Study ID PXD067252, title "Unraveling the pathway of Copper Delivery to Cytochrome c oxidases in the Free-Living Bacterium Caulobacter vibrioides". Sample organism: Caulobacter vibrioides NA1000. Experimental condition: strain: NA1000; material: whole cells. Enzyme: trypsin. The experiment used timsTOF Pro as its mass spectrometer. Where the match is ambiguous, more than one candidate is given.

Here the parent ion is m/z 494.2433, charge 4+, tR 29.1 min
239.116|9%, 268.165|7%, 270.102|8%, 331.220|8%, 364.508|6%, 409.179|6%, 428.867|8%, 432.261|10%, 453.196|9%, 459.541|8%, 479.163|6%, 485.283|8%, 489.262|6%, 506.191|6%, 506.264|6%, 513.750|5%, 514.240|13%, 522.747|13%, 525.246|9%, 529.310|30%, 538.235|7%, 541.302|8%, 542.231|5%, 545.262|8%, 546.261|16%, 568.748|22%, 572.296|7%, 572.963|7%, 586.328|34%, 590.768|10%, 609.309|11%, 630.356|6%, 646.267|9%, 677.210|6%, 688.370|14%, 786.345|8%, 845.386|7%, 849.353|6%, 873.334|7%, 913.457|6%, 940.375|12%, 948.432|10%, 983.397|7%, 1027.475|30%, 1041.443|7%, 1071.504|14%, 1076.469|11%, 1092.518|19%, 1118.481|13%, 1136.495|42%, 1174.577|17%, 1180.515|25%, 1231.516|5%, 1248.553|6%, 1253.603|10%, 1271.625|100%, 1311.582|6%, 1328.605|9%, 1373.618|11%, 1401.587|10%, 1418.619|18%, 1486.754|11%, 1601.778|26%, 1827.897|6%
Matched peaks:
331.220 y2
572.296 y14+++
688.370 y5
913.457 y15-NH3++
1174.577 y9
1253.603 y10-H2O
1271.625 y10
1486.754 y12
1601.778 y13
Best hit: MQIDSKPEELDEIDRR
Confidence: probable
PTMs: none; Molecular formula: C81H136N24O31S; Calculated monoisotopic mass: 1972.9524 Da; Intensity explained: 25%; From protein: Chaperone protein ClpB (clpB, Q9A9T4); Protein positions: 403-418; Observed mass: 1972.944 Da